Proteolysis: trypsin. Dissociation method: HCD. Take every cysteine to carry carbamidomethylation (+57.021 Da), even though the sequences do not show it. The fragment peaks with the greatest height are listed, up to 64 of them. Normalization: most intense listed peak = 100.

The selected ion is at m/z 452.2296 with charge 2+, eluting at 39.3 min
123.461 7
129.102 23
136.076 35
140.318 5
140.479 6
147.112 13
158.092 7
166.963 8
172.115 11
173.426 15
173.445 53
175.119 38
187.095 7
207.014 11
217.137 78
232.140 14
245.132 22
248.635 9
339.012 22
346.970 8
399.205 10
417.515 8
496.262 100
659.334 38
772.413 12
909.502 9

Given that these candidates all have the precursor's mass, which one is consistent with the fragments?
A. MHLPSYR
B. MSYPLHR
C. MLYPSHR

C, peptide MLYPSHR. How many b and y ions does each candidate match? 2 for A, 2 for B and 7 for C.

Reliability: 99%
Ion assignments: 175.119 (y1) | 399.205 (y3) | 496.262 (y4) | 248.635 (y4^2+) | 659.334 (y5) | 772.413 (y6) | 245.132 (b2) | 158.092 (y1-NH3) | 217.137 (a2) | 136.076 (immonium Y)